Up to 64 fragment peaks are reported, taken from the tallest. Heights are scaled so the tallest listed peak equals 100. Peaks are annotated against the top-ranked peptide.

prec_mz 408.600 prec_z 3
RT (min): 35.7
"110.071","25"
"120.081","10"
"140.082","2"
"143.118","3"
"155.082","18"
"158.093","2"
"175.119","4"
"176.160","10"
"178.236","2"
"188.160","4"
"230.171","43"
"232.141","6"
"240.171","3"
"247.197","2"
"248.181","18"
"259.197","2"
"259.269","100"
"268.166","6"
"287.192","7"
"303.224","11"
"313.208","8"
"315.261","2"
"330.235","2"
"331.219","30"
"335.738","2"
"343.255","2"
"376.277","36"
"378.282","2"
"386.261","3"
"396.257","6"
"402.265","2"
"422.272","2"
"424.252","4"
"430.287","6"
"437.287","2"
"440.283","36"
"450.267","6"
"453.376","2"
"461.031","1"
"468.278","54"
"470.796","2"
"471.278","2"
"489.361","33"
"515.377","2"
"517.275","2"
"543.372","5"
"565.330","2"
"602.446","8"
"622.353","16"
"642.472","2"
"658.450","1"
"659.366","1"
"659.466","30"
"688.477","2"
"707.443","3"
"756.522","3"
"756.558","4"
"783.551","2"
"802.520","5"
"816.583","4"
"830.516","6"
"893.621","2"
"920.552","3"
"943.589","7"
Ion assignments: 376.277: y1; 489.361: y2; 602.446: y3; 659.466: y4; 330.235: y4²⁺; 756.522: y5; 331.219: b1; 468.278: b2; 565.330: b3; 622.353: b4; 450.267: b2-H2O; 830.516: b6-H2O; 303.224: a1; 440.283: a2; 155.082: PG internal; 268.166: PGL internal; 110.071: Imm-H; 230.171: intact tag
Call: (+229.16)-THPGLLK(+229.16) (confidence 99%)
PTMs: a TMT 6/10/11-plex tag on the N-terminus and a TMT 6/10/11-plex tag on K7
Molecular formula: C51[13C]8H100N12[15N]2O13
Calculated monoisotopic mass: 1222.7803 Da
Explained intensity: 58%
Bond coverage: 6 of 6
Protein: Transcription termination/antitermination protein NusA (nusA, P32727)
Observed mass: 1222.778 Da

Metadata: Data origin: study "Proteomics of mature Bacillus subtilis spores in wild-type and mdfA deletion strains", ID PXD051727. The sample was sourced from Bacillus subtilis PY79. Sample details: strain: PY79; material: mature spores; extract: high pH reversed-phase peptide fraction; fraction: 7. Proteins were subjected to digestion with trypsin. Instrument: Orbitrap Fusion.